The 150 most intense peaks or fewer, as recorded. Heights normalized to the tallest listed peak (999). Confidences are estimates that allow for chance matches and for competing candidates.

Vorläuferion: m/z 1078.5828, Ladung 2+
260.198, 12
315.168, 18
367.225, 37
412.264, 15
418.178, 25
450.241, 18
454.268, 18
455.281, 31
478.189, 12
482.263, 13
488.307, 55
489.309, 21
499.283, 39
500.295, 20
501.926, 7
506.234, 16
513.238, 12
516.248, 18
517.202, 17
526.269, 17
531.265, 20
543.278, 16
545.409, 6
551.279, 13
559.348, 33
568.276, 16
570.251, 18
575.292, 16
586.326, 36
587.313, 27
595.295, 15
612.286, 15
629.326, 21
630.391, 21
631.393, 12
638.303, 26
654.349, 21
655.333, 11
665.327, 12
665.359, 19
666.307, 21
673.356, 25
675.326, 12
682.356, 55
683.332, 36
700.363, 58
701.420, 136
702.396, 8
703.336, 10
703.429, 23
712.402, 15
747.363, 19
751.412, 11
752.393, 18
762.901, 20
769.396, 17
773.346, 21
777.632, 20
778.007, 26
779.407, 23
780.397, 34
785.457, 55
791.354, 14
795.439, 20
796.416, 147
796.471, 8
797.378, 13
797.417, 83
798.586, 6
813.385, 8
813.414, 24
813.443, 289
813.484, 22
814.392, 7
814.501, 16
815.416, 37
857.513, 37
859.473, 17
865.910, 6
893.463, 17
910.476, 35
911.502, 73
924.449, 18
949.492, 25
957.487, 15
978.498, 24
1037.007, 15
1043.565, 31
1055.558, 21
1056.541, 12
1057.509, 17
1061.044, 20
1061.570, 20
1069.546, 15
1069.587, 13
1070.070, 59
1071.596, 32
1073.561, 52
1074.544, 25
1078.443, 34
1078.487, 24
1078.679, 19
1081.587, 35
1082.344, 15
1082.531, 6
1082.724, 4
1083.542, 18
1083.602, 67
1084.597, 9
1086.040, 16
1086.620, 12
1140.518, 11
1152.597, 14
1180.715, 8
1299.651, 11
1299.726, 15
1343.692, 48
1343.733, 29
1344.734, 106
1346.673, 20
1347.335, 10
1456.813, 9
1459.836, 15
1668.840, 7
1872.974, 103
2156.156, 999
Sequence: ALVTNSNLPYPEGVAAAEVLK
Certainty: 99%
Modifications: none
Formula: C97H158N24O31
Calculated mass: 2155.1525 Da
Precursor error: -0.7 ppm
Matched intensity: 59%
From protein: Oligopeptide transporter (CCNA_02729, A0A0H3CBB6)
Fragment matches: 260.198 y2 | 315.168 internal VTN | 482.263 b5-NH3 | 488.307 y4 | 489.309 y4 M+1 | 499.283 b5 | 559.348 y5 | 586.326 b6 | 630.391 y6 | 631.393 y6 M+1 | 682.356 b7-H2O | 683.332 b7-NH3 | 700.363 b7 | 701.420 y7 | 785.457 a8 | 795.439 b8-H2O | 796.416 b8-NH3 | 797.417 b8-NH3 M+1 | 813.443 b8 | 857.513 y9 | 893.463 b9-NH3 | 1055.558 b10-H2O | 1056.541 b10-NH3 | 1069.587 parent-H2O(2+) | 1070.070 parent-NH3(2+) | 1073.561 b10 | 1083.602 y11 | 1084.597 y11 M+1 | 1152.597 b11-H2O | 1299.651 b12 | 1343.733 y13 | 1456.813 y14 | 1668.840 b17 | 1872.974 y18 | 2156.156 parent

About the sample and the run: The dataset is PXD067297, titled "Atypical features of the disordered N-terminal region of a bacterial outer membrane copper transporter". Derived from Caulobacter vibrioides NA1000. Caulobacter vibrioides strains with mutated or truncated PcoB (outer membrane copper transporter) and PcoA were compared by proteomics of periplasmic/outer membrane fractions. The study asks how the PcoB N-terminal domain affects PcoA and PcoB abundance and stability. Conditions of this sample: strain: NA1000; medium: PYE. Protease used: trypsin. Instrument | timsTOF Pro.